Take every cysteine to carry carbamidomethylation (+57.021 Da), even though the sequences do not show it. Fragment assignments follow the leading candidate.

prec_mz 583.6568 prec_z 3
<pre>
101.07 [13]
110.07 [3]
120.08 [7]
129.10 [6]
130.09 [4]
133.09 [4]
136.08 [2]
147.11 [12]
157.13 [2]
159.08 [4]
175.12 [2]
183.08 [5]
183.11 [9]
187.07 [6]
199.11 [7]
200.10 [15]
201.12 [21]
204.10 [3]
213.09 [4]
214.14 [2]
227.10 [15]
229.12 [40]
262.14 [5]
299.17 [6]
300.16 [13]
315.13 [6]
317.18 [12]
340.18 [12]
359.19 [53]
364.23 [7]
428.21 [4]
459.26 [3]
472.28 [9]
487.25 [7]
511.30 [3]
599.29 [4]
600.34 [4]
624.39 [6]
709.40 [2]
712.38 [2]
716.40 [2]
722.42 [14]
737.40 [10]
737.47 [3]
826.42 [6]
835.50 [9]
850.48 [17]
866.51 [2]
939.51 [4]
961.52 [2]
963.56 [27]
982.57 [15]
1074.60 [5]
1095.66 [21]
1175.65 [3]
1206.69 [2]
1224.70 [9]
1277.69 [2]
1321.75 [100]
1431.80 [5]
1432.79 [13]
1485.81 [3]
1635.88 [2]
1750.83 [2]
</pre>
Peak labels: {"147.11": "y1 +K", "262.14": "y2 +D", "359.19": "y3 +P", "472.28": "y4 +I", "722.42": "y6 +HI", "835.50": "y7 +I", "982.57": "y8 +F", "1095.66": "y9 +L", "1224.70": "y10 +E", "1321.75": "y11 +P", "1635.88": "y14 +DAQ", "229.12": "b2 +LD", "300.16": "b3 +A", "428.21": "b4 +Q", "1277.69": "b11", "129.10": "y1-H2O", "130.09": "y1-NH3", "1206.69": "y10-H2O", "1431.80": "y12-H2O", "1432.79": "y12-NH3", "716.40": "y12-H2O^2+", "201.12": "a2", "159.08": "int(DA-CO)", "187.07": "int(DA)", "199.11": "int(PE-CO)", "200.10": "int(AQ)", "213.09": "int(PD)", "227.10": "int(PE)", "315.13": "int(DAQ)", "340.18": "int(PEL)", "364.23": "int(IHI)", "487.25": "int(PELF)", "511.30": "int(LFIH)", "600.34": "int(PELFI)", "737.40": "int(PELFIH)", "101.07": "imm. Q", "110.07": "imm. H", "120.08": "imm. F"}
Best hit: LDAQPELFIHIIPDK
Probability: 99%
Also possible: n/a
PTMs: none
Calculated mass: 1747.9509 Da
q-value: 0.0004
Order taken from the database: H10-I11

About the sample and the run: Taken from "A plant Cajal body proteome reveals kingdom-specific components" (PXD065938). Species: Nicotiana benthamiana. Sample details: material: leaf nuclear fractions and isolated Cajal bodies; extract: fluorescence-activated sorted nuclei and particles, crosslink reversed; method: label-free, Orbitrap Exploris 480, top20 HCD; pooled peak list. Proteolysis was carried out with trypsin. These are deconvoluted peaks, so an ion of higher charge, the precursor included, can appear at its 1+ m/z.